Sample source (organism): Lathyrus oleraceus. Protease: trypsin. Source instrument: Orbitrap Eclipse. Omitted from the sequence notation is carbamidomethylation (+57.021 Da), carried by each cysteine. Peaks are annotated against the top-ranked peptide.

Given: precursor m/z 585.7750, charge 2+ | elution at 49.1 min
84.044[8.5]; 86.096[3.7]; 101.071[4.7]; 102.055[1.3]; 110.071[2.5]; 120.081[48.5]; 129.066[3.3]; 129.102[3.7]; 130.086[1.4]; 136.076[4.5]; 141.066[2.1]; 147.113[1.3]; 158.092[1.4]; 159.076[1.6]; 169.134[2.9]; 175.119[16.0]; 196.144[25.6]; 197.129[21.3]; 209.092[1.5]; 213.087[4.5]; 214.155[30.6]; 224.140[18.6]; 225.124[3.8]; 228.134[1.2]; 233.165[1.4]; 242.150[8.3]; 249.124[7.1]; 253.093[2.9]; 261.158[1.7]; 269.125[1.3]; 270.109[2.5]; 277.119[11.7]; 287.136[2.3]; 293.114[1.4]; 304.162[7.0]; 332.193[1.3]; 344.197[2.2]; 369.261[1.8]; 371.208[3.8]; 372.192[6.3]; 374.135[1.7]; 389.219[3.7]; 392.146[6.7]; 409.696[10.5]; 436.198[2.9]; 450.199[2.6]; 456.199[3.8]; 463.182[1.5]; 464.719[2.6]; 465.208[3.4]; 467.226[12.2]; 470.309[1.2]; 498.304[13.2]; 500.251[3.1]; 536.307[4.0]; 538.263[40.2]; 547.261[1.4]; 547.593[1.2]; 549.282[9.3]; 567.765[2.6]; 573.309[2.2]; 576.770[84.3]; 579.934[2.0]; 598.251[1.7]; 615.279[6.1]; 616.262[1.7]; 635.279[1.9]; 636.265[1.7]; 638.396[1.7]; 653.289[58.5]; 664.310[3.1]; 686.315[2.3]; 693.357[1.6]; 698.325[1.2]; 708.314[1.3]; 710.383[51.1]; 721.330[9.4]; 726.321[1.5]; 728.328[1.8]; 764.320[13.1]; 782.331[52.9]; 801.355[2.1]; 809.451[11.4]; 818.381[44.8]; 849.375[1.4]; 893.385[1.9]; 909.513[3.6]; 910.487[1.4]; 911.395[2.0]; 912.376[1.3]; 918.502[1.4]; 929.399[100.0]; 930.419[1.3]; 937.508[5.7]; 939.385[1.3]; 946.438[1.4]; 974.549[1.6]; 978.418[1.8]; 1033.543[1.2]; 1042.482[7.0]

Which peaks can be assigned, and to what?
175.119	y1
304.162	y2
467.226	y3
538.263	y4
653.289	y5
782.331	y6
929.399	y7
465.208	y7^2
1042.482	y8
242.150	b2
389.219	b3
158.092	y1-17
287.136	y2-17
450.199	y3-17
635.279	y5-18
636.265	y5-17
764.320	y6-18
911.395	y7-18
912.376	y7-17
456.199	y7-18^2
224.140	b2-18
225.124	b2-17
371.208	b3-18
372.192	b3-17
500.251	b4-18
615.279	b5-18
616.262	b5-17
686.315	b6-18
849.375	b7-18
978.418	b8-18
101.071	a1
214.155	a2
576.770	parent-18^2
233.165	int. LF-28
249.124	int. FE-28
261.158	int. LF
277.119	int. FE
293.114	int. YE
374.135	int. FED-18
392.146	int. FED
463.182	int. FEDA
84.044	Imm-E-18
86.096	Imm-L/I
102.055	Imm-E
120.081	Imm-F
136.076	Imm-Y

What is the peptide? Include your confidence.
QLFEDAYER (99%)